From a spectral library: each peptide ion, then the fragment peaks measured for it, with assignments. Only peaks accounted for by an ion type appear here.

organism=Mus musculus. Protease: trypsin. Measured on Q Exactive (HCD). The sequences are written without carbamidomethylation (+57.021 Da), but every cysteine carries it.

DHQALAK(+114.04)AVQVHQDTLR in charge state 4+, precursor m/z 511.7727
> 171.11:0.09 int(AV)
> 175.12:0.19 y1
> 225.10:0.09 a2
> 228.13:0.14 int(VQ)
> 253.09:0.53 b2
> 299.17:0.20 int(AVQ)
> 314.18:0.12 int(AK(+114.04))
> 381.15:0.34 b3
> 385.20:0.31 y6 2+
> 389.25:0.17 y3
> 434.73:0.13 y7 2+
> 452.19:0.66 b4
> 470.26:0.13 y11 3+
> 489.76:0.27 y8-H2O 2+
> 490.25:0.29 y8-NH3 2+
> 498.76:0.20 y8 2+
> 504.28:0.17 y4
> 548.30:0.59 y9 2+
> 565.27:0.50 b5
> 583.82:1.00 y10 2+
> 632.33:0.37 y5
> 636.31:0.40 b6
> 704.89:0.16 y11 2+
> 740.41:0.13 y12 2+
> 769.39:0.51 y6
> 868.46:0.25 y7
> 996.52:0.18 y8
Confidence: high, 99%

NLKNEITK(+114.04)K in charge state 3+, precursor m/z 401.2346
> 84.05:0.06 imm E-H2O
> 84.08:0.70 imm K-NH3
> 86.10:1.00 imm L/I
> 87.06:0.34 a1
> 102.06:0.10 imm E
> 129.10:0.37 y1-H2O
> 130.09:0.06 y1-NH3
> 147.11:0.10 y1
> 200.14:0.19 a2
> 228.13:0.04 b2
> 339.20:0.03 b3-NH3
> 344.19:0.10 int(TK(+114.04))
> 389.25:0.10 y2
> 487.78:0.06 y7 2+
> 490.30:0.47 y3
> 535.81:0.03 y8-NH3 2+
> 544.33:0.11 y8 2+
> 582.29:0.06 b5-NH3
> 599.31:0.27 b5
> 732.42:0.04 y5
Confidence: high, 99%

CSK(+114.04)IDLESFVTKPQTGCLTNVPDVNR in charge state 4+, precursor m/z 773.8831
> 216.10:0.05 int(TN)
> 226.12:0.02 int(PQ)
> 230.15:0.05 int(TK)
> 235.11:0.02 int(SF)
> 300.66:0.12 y5 2+
> 388.23:0.13 y3
> 490.21:0.05 b3
> 503.26:0.05 y4
> 597.78:0.02 b9 2+
> 600.31:1.00 y5
> 603.29:0.04 b4
> 647.31:0.02 b10 2+
> 699.38:0.08 y6
> 718.31:0.02 b5
> 785.89:0.03 y14 2+
> 813.42:0.21 y7
> 831.39:0.06 b6
> 914.47:0.15 y8
> 953.47:0.02 b16 2+
> 960.44:0.05 b7
> 1027.55:0.04 y9
> 1033.48:0.04 b17 2+
> 1047.48:0.04 b8
> 1194.54:0.05 b9
> 1293.60:0.03 b10
> 1570.75:0.04 y14
Confidence: high, 99%